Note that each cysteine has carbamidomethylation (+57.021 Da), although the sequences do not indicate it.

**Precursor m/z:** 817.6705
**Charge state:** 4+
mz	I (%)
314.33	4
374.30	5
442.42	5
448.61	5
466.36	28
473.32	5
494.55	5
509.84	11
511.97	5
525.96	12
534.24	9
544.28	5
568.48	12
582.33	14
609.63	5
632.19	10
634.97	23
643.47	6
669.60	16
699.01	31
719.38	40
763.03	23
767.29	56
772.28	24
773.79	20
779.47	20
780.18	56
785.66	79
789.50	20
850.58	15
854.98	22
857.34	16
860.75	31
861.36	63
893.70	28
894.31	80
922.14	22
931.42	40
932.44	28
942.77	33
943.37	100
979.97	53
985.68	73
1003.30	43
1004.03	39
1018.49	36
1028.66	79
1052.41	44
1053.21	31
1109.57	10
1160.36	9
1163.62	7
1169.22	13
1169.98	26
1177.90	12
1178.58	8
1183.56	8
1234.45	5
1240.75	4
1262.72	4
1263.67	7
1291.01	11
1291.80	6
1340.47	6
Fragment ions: no ion series assigned
Peptide matches: unidentified

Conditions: Organism of origin: Homo sapiens. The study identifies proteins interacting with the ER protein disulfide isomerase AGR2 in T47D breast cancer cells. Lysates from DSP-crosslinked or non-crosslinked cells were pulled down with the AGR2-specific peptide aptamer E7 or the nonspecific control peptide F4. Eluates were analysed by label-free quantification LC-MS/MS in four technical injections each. Experimental condition: strain: T47D; material: cell lysate pull-down eluate; medium: DMEM high glucose with 10% fetal bovine serum. Enzyme: trypsin. Spectrometer: LTQ Orbitrap Velos. Fragments were measured at unit resolution, so match them within 0.5 m/z.